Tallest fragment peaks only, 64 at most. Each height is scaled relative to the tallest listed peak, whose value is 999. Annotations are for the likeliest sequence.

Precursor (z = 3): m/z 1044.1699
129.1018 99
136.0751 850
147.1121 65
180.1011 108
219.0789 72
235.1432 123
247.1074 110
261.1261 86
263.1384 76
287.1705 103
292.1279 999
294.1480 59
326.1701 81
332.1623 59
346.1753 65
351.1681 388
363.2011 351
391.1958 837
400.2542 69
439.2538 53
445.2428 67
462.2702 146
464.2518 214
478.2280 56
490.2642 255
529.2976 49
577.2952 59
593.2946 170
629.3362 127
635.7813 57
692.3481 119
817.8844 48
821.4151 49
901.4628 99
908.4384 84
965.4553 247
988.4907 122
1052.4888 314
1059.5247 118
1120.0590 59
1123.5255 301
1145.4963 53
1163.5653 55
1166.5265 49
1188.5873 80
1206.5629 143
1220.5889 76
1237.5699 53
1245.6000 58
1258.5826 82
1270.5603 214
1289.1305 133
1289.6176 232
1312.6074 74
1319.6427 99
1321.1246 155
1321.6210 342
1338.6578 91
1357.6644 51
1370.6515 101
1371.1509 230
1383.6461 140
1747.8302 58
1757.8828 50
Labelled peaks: 129.1018 y1-H2O, 136.0751 Y immonium, 147.1121 y1, 219.0789 int. M(ox)A, 235.1432 int. YV-CO, 261.1261 int. IM(ox), 263.1384 int. YV, 287.1705 y3-CH4SO, 292.1279 b3, 294.1480 y2, 326.1701 int. PDL, 332.1623 int. IM(ox)A, 351.1681 y3, 363.2011 a4, 391.1958 b4, 400.2542 y4-CH4SO, 439.2538 int. PDLI, 445.2428 int. IIM(ox)A, 462.2702 a5, 464.2518 y4, 490.2642 b5, 529.2976 y5-CH4SO, 577.2952 b6, 593.2946 y5, 635.7813 y12²⁺, 817.8844 b16²⁺, 901.4628 y9-CH4SO, 908.4384 y8, 965.4553 y9, 988.4907 y10-CH4SO, 1052.4888 y10, 1059.5247 y11-CH4SO, 1123.5255 y11, 1206.5629 y12-CH4SO, 1270.5603 y12, 1312.6074 y25-NH3²⁺, 1319.6427 y13-CH4SO, 1321.1246 y25²⁺, 1321.6210 y25²⁺ 13C, 1338.6578 y26-CH4SO²⁺, 1370.6515 y26²⁺, 1371.1509 y26²⁺ 13C, 1383.6461 y13, 1747.8302 b17, 1757.8828 y17-CH4SO
Peptide call: GAYVVSDNSSSNKPDLIIM(ox)ASGSEVEIGM(ox)K, probability 99%
Formula: C131H216N34O50S2
Error: +1.0 ppm
Source protein: transketolase (AXG93_3340s1130, A0A176VV86)
Location: 751-780
Residues whose order the peaks leave open: G1-Y3, D7-L16, S23-V25

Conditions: The sample was sourced from Marchantia polymorpha. The sample: run type: fraction series; material: thallus with rhizoids; pooled conditions: Tak-1, Tak-2, Mpfer-1, Mpmri-1; extract: strong cation exchange fractionation; fraction: SCX fraction 6. Enzymatic digestion was performed using trypsin. Data were collected with HCD fragmentation on Q Exactive Plus.